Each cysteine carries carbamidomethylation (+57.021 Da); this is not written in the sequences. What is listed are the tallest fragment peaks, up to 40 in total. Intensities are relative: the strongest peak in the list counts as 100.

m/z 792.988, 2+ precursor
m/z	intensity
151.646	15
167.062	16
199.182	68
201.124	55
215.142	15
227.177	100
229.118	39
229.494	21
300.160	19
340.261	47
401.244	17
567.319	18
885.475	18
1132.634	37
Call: LIIIPLDAFLLDTK, possible, 60%
Observed mass: 1583.961 Da
Fragment assignments:
199.182,a2
201.124,LD-CO internal
227.177,b2
229.118,LD internal
340.261,b3
1132.634,y10

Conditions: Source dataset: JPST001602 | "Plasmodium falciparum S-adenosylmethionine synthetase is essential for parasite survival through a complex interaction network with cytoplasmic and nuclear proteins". Experimental condition: organism: Plasmodium falciparum; strain: NF54; extract: streptavidin pull-down of biotinylated proteins; method: nanoLC-MS/MS Orbitrap Exploris 480 DDA positive mode. Proteins were cut into peptides with trypsin. The peptide ions were fragmented by HCD.